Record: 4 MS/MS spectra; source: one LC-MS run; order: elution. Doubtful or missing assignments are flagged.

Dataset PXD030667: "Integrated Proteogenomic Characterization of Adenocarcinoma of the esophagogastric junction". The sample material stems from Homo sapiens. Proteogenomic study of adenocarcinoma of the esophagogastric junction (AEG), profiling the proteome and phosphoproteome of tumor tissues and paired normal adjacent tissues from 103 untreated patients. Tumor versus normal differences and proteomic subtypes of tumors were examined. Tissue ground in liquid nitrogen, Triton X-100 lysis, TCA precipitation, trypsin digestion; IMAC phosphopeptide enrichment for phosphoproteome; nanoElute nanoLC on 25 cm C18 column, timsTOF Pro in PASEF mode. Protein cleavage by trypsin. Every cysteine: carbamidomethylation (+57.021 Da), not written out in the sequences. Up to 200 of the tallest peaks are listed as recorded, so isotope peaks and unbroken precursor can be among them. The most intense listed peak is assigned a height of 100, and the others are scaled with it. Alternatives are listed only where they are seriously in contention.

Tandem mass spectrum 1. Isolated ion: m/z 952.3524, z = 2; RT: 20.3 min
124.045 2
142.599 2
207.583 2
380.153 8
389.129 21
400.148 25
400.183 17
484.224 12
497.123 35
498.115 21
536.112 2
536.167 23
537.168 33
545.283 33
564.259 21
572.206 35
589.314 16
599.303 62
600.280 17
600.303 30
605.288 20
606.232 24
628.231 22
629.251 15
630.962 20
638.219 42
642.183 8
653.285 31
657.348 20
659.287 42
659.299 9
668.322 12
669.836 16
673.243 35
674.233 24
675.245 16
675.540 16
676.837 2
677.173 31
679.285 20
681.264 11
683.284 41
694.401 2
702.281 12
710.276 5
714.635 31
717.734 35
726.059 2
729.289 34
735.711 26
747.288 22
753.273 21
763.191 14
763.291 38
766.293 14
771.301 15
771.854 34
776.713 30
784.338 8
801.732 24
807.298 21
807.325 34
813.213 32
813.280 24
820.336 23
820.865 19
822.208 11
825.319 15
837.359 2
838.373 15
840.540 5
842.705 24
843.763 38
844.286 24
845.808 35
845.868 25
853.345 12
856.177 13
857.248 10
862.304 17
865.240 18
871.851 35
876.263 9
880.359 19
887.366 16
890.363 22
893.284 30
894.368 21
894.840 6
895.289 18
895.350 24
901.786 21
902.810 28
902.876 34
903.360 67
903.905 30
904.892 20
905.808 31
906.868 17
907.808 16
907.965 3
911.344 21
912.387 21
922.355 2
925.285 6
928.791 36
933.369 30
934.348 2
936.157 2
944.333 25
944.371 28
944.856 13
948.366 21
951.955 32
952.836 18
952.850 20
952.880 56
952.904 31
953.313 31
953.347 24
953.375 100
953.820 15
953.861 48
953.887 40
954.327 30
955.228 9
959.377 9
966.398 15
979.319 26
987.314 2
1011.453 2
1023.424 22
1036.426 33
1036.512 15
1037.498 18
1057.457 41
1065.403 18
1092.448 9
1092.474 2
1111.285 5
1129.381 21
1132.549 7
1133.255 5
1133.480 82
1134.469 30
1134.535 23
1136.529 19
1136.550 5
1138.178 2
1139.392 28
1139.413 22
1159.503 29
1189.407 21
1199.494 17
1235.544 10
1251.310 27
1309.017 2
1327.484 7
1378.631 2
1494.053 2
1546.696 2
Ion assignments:
| m/z | ion |
|---|---|
| 1133.48 | y10 |
| 903.36 | prec-H3PO4++ |
| 599.30 | y5 |
| 673.24 | b7-H3PO4 |
| 1036.43 | y9 |
| 600.30 | y5 isotope |
| 400.15 | b4-H3PO4 |
| 498.12 | b4 |
| 948.37 | y8-NH3 |
| 825.32 | y15++ |
| 766.29 | y6 |
| 668.32 | y6-H3PO4 |
| 1136.55 | y11-H3PO4 |
Call: S[Phospho]SQDGDTPAQAS[Phospho]PPEEK [tentative] or SS[Phospho]QDGDTPAQAS[Phospho]PPEEK [speculative] or SSQDGDT[Phospho]PAQAS[Phospho]PPEEK [speculative]
The peaks do not settle the modification site.

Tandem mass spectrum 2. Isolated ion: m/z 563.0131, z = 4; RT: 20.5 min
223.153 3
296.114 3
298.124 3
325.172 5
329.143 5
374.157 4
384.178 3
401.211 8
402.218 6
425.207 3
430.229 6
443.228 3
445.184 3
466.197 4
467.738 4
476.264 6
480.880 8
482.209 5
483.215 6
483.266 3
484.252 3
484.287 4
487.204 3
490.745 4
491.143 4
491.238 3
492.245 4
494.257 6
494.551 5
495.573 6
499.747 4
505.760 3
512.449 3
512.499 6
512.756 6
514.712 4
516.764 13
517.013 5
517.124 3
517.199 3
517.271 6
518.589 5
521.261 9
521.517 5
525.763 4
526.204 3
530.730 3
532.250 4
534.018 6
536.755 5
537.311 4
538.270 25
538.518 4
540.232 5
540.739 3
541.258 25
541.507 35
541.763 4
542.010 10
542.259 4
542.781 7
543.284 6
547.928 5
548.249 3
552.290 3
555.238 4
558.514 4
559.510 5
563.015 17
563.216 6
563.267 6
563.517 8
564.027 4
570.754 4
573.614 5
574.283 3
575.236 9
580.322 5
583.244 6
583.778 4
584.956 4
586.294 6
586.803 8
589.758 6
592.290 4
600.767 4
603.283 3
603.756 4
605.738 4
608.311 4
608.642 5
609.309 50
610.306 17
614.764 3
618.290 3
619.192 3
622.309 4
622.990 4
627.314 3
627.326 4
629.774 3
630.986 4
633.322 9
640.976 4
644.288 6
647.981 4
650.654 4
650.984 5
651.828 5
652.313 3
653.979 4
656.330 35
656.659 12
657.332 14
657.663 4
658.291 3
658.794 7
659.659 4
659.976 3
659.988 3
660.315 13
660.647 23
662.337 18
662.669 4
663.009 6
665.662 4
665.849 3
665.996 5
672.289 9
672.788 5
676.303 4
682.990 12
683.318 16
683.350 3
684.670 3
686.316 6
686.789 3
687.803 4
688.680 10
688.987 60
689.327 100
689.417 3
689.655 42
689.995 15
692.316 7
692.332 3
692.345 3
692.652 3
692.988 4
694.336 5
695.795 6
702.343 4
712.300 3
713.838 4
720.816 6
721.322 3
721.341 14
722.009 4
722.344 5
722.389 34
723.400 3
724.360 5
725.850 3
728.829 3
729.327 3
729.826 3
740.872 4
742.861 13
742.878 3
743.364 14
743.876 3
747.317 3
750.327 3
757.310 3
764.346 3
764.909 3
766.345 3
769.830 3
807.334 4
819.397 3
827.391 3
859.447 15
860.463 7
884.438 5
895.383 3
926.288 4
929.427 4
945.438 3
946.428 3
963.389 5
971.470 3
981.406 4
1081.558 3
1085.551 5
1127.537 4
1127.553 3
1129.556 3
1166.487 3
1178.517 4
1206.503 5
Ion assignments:
| m/z | ion |
|---|---|
| 609.31 | y5 |
| 722.39 | y6 |
| 538.27 | y4 |
| 662.34 | y18+++ |
| 563.02 | prec++++ |
| 859.45 | y7 |
| 743.36 | y13++ isotope |
| 742.86 | y13++ |
| 633.32 | y17+++ |
| 521.26 | y19++++ |
| 563.52 | prec++++ 2nd isotope |
| 401.21 | y3 |
| 692.32 | b19+++ |
| 542.78 | y9++ |
| 494.26 | y8++ |
| 430.23 | y7++ |
| 583.24 | b11++ |
| 663.01 | y18+++ 2nd isotope |
| 543.28 | y9++ isotope |
| 495.57 | y13+++ |
| 586.29 | y10++ |
| 563.27 | prec++++ isotope |
| 695.80 | b13++ |
| 694.34 | y12++ |
| 580.32 | b6-H3PO4 |
| 521.52 | y19++++ isotope |
| 538.52 | prec-H3PO4++++ |
| 490.75 | b10-H3PO4++ |
| 662.67 | y18+++ isotope |
| 374.16 | b7-H2O++ |
| 558.51 | prec-H2O++++ |
| 466.20 | b9-H2O++ |
| 692.99 | b19+++ 2nd isotope |
| 530.73 | b10-H2O++ |
| 692.65 | b19+++ isotope |
| 686.79 | b13-H2O++ |
| 747.32 | b7-H2O |
Call: S[Phospho]PSGLRSPSESPQHIAHPER [tentative] or SPSGLRS[Phospho]PSESPQHIAHPER [speculative] or SPS[Phospho]GLRSPSESPQHIAHPER [speculative]
The peaks do not settle the modification site.

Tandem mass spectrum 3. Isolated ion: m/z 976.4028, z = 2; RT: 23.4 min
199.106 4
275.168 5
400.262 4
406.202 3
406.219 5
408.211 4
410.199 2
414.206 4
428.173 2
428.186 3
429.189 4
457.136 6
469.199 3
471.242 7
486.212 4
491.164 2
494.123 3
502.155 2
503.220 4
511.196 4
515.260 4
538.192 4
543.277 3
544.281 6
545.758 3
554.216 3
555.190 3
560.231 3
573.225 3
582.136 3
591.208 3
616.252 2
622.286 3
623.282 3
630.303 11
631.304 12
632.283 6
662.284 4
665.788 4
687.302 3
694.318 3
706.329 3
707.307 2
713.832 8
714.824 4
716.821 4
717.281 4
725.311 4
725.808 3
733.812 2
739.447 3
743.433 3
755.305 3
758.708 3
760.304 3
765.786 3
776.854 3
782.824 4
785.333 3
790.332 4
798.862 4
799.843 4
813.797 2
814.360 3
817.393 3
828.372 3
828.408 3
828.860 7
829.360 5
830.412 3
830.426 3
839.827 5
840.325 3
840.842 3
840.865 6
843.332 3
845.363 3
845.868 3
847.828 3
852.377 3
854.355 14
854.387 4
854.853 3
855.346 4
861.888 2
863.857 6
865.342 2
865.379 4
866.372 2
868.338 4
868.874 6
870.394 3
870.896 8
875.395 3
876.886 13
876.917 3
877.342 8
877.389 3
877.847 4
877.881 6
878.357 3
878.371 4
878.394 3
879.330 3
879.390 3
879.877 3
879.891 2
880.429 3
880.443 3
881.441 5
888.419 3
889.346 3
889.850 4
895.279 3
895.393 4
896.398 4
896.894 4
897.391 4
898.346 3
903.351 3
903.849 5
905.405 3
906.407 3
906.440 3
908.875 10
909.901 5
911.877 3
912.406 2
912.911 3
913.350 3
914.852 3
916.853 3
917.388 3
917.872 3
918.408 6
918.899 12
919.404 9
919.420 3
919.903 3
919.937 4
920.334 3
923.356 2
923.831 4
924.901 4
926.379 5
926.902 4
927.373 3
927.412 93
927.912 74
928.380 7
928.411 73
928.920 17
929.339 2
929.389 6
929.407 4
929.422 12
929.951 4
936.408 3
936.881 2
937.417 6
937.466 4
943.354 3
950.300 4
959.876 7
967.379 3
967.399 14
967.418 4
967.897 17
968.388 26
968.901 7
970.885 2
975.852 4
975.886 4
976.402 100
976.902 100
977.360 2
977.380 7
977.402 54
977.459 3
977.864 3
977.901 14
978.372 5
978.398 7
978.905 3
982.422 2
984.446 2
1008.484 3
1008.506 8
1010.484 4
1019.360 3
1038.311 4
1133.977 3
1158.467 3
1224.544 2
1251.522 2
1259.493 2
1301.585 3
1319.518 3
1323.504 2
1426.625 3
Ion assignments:
| m/z | ion |
|---|---|
| 976.40 | prec++ |
| 976.90 | prec++ isotope |
| 927.41 | prec-H3PO4++ |
| 927.91 | prec-H3PO4++ isotope |
| 928.41 | prec-H3PO4++ 2nd isotope |
| 977.40 | prec++ 2nd isotope |
| 928.92 | prec-H3PO4++ 3rd isotope |
| 967.90 | prec-H2O++ isotope |
| 967.40 | prec-H2O++ |
| 854.36 | b15-H3PO4++ |
| 977.90 | prec++ 3rd isotope |
| 876.89 | y15-H3PO4++ |
| 630.30 | y5 |
| 713.83 | y12-H3PO4++ |
| 1008.51 | y8 |
| 877.34 | y14++ |
| 406.22 | y3 |
| 275.17 | y2 |
| 903.85 | b15++ isotope |
| 199.11 | b2 |
| 790.33 | b14-H3PO4++ |
| 717.28 | b7-H3PO4 |
| 868.34 | y14-H2O++ |
| 725.31 | y11-H2O++ |
| 877.85 | y14++ isotope |
| 880.44 | y7 |
| 903.35 | b15++ |
| 725.81 | y11-H2O++ isotope |
| 877.39 | y15-H3PO4++ isotope |
| 878.36 | y14++ 2nd isotope |
| 828.37 | y14-H3PO4++ |
| 854.85 | b15-H3PO4++ isotope |
| 543.28 | y4 |
| 1426.63 | y12-H3PO4 |
| 554.22 | b6-H3PO4 |
| 428.17 | b4 |
| 1224.54 | b11-H3PO4 |
Call: TPNDGS[Phospho]YEQHISHMQK [firm]
Intensity explained: 52%

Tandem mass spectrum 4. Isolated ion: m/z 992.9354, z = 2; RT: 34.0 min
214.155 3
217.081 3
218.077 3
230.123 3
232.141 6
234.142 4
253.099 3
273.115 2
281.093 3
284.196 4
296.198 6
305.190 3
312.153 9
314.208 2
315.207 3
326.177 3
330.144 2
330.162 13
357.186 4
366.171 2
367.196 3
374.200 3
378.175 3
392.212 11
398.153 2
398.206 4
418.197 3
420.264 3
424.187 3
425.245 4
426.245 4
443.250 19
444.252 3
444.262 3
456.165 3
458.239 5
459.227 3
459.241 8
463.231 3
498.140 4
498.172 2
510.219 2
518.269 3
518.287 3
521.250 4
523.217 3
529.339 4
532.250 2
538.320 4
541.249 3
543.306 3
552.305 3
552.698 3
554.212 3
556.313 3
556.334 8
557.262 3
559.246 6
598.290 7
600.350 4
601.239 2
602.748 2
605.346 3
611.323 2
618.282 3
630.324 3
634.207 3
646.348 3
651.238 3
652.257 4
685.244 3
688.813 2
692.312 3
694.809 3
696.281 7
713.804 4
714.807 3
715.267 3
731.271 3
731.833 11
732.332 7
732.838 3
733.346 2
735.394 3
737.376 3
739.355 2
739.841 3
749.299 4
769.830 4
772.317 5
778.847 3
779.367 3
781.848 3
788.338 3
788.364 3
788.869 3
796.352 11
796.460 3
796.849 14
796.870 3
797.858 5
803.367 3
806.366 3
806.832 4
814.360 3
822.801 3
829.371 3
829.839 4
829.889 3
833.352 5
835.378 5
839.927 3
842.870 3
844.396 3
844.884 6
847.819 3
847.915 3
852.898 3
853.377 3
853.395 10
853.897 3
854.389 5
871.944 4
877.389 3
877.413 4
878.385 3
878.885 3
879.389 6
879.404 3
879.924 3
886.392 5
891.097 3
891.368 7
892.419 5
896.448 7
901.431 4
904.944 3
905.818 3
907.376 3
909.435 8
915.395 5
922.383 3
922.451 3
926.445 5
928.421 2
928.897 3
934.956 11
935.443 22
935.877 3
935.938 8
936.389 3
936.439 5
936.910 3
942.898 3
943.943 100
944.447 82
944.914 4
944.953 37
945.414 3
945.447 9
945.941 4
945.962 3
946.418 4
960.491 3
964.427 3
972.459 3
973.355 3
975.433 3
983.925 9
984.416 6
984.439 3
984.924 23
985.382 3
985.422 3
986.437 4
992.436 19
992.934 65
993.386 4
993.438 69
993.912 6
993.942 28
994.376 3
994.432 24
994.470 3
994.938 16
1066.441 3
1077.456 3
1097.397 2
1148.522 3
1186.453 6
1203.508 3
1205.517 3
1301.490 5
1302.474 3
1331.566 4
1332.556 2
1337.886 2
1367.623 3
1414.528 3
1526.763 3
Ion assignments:
| m/z | ion |
|---|---|
| 943.94 | prec-H3PO4++ |
| 944.45 | prec-H3PO4++ isotope |
| 993.44 | prec++ isotope |
| 992.93 | prec++ |
| 944.95 | prec-H3PO4++ 2nd isotope |
| 993.94 | prec++ 2nd isotope |
| 443.25 | b4 |
| 330.16 | b3 |
| 945.45 | prec-H3PO4++ 3rd isotope |
| 983.93 | prec-H2O++ |
| 312.15 | b3-H2O |
| 556.33 | b5 |
| 598.29 | y6-H3PO4 |
| 696.28 | y6 |
| 1186.45 | y10 |
| 296.20 | int SLL-H2O |
| 232.14 | y2 |
| 458.24 | y4 |
| 1301.49 | y11 |
| 538.32 | b5-H2O |
| 1331.57 | y12-H3PO4 |
| 425.25 | b4-H2O |
| 651.24 | y11++ |
| 984.44 | prec-NH3++ |
| 715.27 | y12++ |
| 1203.51 | y11-H3PO4 |
| 779.37 | y14-H3PO4++ |
| 217.08 | b2 |
| 806.37 | y7-H2O |
| 444.25 | b4 isotope |
| 928.42 | y16++ |
| 314.21 | int SLL |
Call: ESLLLQDSDCKAS[Phospho]PEGR [firm]
Intensity explained: 43%